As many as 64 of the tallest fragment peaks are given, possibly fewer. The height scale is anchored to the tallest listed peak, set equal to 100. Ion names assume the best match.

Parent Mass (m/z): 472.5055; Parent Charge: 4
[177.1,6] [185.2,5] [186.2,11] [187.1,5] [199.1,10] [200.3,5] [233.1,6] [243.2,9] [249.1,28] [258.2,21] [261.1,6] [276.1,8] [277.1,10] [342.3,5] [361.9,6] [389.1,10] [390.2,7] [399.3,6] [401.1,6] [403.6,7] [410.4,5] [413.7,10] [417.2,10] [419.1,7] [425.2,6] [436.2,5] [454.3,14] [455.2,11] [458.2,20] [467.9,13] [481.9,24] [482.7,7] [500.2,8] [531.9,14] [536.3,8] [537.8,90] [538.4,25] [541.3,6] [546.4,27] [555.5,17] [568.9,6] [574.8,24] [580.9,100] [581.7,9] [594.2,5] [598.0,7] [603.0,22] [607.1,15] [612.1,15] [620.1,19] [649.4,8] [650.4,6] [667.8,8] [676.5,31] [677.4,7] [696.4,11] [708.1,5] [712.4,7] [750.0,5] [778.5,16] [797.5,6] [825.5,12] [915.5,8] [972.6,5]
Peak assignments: y2 +EK 276.1 | y3 +I 389.1 | y4 +F 536.3 | y5 +I 649.4 | y6 +E 778.5 | y7 +H 915.5 | y7(2+) 458.2 | y10(2+) +PSL 607.1 | y13(3+) +IRE 537.8 | y14(3+) +E 580.9 | b2 +FE 277.1 | b8 972.6 | b9(2+) +H 555.5 | b10(2+) +E 620.1 | b10(3+) 413.7 | b11(2+) +I 676.5 | y2-H2O 258.2 | a2 249.1 | b4 or b9-H2O(2+) 546.4
Candidate: FEIREPSLHEIFIEK
Match probability: 99%
Monoisotopic mass: 1885.9938 Da; Mass error: -0.5 ppm; Intensity explained: 52%; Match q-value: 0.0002; Source protein: ABC transporter related (Ccel_1177, B8I034); Order not shown by the fragments: I3-E5, P6-L8, E14-K15

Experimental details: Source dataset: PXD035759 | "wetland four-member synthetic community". Experimental condition: organism: Ruminiclostridium cellulolyticum + Desulfovibrio vulgaris + Methanospirillum hungatei + Methanosaeta concilii; strain: H10 + Hildenborough + JF-1 + GP6; material: cells (quad-culture cell pellet); medium: modified VM medium with 10 g/L cellulose. Cleavage enzyme: trypsin. Run on LTQ Orbitrap Elite, fragmented with HCD. Fragment tolerance: 0.5 m/z.